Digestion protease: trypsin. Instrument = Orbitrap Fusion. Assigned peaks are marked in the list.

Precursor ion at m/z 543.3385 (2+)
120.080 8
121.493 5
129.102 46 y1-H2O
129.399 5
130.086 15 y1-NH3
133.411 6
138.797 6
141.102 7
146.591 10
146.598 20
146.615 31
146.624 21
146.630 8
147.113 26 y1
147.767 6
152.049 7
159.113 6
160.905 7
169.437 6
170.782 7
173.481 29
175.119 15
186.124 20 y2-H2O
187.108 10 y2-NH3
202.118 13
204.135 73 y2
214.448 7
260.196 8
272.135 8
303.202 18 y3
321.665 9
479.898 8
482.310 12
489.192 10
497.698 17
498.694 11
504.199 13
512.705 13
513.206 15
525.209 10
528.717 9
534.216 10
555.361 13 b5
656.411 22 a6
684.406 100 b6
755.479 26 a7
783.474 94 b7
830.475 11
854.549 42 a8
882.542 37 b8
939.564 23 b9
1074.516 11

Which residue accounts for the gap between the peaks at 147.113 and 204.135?
The gap comes to 57.022. The residue that fits is glycine (G), residue mass 57.021.

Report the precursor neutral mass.
1084.662 Da, which is the difference m/z − 1.00728 multiplied by 2.

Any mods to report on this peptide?
Negative.

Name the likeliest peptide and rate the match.
VRVTVEVVGK
ID confidence: very strong

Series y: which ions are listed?
y1, y2 and y3.

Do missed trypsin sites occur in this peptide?
1 (after R2).

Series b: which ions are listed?
b5, b6, b7, b8 and b9.

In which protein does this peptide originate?
Endoribonuclease Dicer (DICER1, Q9UPY3), residues 1878 to 1887.